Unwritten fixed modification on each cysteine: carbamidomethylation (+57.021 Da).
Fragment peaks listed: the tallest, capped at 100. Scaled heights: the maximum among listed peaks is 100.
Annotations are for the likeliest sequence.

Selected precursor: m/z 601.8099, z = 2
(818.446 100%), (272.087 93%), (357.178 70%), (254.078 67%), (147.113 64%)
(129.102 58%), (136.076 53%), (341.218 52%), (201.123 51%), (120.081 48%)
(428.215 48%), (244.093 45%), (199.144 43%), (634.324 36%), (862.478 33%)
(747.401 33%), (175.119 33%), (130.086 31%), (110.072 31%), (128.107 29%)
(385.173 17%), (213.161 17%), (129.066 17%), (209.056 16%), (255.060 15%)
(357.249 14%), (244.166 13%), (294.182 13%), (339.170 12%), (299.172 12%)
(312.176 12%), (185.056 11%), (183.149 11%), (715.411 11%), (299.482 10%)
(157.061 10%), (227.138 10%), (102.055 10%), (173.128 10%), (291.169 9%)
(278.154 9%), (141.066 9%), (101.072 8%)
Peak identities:
m/z 147.113: y1 +K
m/z 278.154: y2 +M
m/z 634.324: y5 +NEL
m/z 747.401: y6 +I
m/z 818.446: y7 +A
m/z 157.061: b1 +(ac)-N
m/z 272.087: b2 +D
m/z 385.173: b3 +I
m/z 129.102: y1-H2O
m/z 130.086: y1-NH3
m/z 254.078: b2-H2O
m/z 255.060: b2-NH3
m/z 129.066: a1
m/z 244.093: a2
m/z 357.178: a3
m/z 299.172: int AIN
m/z 428.215: int AINE
m/z 102.055: immonium E
Match: (ac)-NDIAINELMK
Reliability: 0.75
Measured neutral mass: 1201.605 Da

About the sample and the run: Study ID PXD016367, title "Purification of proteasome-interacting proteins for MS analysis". Source organism: Homo sapiens. Sample details: strain: HCT116; material: cells; genotype: PSMD6-EGFP-3xFLAG knock-in (homozygous); treatment: formaldehyde cross-linking 0.2%; extract: anti-FLAG pull-down, FLAG peptide elution. Enzyme used for proteolysis: trypsin. Fragment spectra were generated by HCD and measured on Q Exactive.